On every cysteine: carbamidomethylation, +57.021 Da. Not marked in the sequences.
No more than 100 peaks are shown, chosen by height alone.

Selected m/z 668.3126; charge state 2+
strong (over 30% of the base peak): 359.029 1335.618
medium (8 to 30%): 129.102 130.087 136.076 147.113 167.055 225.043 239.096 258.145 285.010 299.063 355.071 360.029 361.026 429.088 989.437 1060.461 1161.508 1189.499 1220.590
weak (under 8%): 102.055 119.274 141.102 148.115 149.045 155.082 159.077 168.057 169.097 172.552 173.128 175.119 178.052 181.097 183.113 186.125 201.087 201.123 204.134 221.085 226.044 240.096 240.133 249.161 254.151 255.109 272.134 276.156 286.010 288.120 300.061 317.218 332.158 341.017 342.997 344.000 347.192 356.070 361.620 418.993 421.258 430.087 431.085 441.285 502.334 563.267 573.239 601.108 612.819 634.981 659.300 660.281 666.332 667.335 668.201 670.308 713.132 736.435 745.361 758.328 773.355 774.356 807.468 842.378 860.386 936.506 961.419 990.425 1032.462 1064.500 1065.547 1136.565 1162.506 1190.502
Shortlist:
* DRWDSISEAEK 0.99
Chemical formula: C56H86N16O22; Theoretical neutral mass: 1334.6103 Da; Precursor error: +0.3 ppm; Bonds covered: 9 of 10; Protein match: Transcriptional regulator HMO1 (HMO1, Q59PR9); Residues: 128-138; Neutral mass: 1334.611 Da; Order taken from the database: W3-D4
Marked peaks: 102.055 [imm E] | 129.102 [y1-18] | 130.087 [y1-17] | 147.113 [y1] | 148.115 [y1+i] | 255.109 [b2-17] | 258.145 [y2-18] | 272.134 [b2] | 276.156 [y2] | 288.120 [int(SEA)] | 347.192 [y3] | 563.267 [y5] | 573.239 [b4] | 659.300 [precursor-18^2] | 660.281 [b5] | 745.361 [y7-18] | 773.355 [b6] | 774.356 [b6+i] | 842.378 [b7-18] | 860.386 [b7] | 989.437 [b8] | 1060.461 [b9] | 1064.500 [y9] | 1189.499 [b10] | 1190.502 [b10+i] | 1220.590 [y10] | 1335.618 [precursor]

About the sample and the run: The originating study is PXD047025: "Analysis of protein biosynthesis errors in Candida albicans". This sample is of Candida albicans origin. Experimental condition: strain: T0; genotype: wild type; material: cells; medium: YPD; time: exponential phase (OD 1.0-1.5). Enzymatic digestion was performed using trypsin. The peptides were measured on Q Exactive.